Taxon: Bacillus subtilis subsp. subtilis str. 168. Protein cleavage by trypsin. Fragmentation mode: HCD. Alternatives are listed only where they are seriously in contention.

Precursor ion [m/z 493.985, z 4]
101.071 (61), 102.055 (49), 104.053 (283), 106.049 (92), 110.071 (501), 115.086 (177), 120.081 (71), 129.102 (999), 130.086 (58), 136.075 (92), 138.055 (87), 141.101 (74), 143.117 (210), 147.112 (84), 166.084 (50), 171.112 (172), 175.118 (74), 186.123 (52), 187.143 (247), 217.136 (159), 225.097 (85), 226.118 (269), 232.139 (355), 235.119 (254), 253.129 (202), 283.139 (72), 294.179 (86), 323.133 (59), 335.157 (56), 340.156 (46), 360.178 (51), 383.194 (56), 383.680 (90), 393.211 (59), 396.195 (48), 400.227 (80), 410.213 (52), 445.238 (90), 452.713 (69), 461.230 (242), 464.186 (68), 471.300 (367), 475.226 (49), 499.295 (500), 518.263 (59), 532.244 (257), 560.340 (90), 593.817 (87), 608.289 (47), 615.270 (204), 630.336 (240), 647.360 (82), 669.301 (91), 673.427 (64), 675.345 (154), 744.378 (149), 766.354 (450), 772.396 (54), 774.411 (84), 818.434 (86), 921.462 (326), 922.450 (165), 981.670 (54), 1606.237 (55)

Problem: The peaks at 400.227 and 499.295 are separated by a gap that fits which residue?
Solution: Gap: 99.068 | Match: valine (V) | Residue mass: 99.068

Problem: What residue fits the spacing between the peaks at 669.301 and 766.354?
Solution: The observed gap, 97.053, agrees with the residue mass of proline (P), 97.053.

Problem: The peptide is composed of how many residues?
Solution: Peptide length = 19 residues.

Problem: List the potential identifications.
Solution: VRGSVMNPNDHPHGGGEGR (99%)

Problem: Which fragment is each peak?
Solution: 102.055 [immonium E]; 104.053 [immonium M]; 110.071 [immonium H]; 175.118 [y1]; 232.139 [y2]; 335.157 [y7^2+]; 383.680 [y8^2+]; 400.227 [b4]; 464.186 [int(PNDH)]; 471.300 [a5]; 475.226 [y5]; 499.295 [b5]; 532.244 [y6]; 615.270 [y12^2+]; 630.336 [b6]; 669.301 [y7]; 744.378 [b7]; 766.354 [y8]